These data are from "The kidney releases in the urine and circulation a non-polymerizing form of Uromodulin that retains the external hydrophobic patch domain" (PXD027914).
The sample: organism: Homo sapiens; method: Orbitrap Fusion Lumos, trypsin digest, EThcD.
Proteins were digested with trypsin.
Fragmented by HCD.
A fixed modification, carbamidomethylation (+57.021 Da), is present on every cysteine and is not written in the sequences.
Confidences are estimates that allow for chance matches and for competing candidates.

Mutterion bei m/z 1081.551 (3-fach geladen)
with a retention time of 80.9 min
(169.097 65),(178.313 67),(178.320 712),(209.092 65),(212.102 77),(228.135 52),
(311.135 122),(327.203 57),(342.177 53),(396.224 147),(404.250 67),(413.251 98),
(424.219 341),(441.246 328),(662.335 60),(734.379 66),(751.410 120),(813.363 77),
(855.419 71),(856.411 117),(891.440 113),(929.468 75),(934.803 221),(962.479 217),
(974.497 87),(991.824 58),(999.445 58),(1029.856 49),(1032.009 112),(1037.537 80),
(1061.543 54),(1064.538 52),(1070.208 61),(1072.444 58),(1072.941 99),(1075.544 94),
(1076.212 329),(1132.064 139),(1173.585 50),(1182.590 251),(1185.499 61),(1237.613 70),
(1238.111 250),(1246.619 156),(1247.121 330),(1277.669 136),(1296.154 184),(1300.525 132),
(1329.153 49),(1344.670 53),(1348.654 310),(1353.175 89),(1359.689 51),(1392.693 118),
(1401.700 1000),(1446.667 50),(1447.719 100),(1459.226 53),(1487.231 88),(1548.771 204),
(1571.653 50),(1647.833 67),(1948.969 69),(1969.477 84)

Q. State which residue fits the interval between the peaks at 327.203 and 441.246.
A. Between the peaks lies a gap of 114.043, matching asparagine (N), for which the residue mass is 114.043.

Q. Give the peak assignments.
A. 212.10 -> NP internal | 228.14 -> VQ internal | 327.20 -> b4 | 342.18 -> NVQ internal | 404.25 -> y3 | 413.25 -> a5 | 424.22 -> b5-NH3 | 441.25 -> b5 | 662.34 -> y5 | 734.38 -> b8-NH3 | 751.41 -> b8 | 891.44 -> y7 | 962.48 -> y8 | 974.50 -> y18++ | 991.82 -> y28+++ | 1032.01 -> y19++ | 1061.54 -> y9 | 1064.54 -> b11-NH3 | 1075.54 -> p-H2O+++ | 1132.06 -> y21++ | 1182.59 -> y22++ | 1237.61 -> y23-H2O++ | 1238.11 -> y23-NH3++ | 1246.62 -> y23++ | 1247.12 -> y23++ isotope | 1296.15 -> y24++ | 1344.67 -> y25-NH3++ | 1348.65 -> y12 | 1353.18 -> y25++ | 1392.69 -> y26-H2O++ | 1401.70 -> y26++ | 1447.72 -> y13 | 1487.23 -> y28++ | 1548.77 -> y14 | 1647.83 -> y15

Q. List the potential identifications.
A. VGLGNPNVQTTVDGDKVTVTGEVATQEEKEK
How sure: confident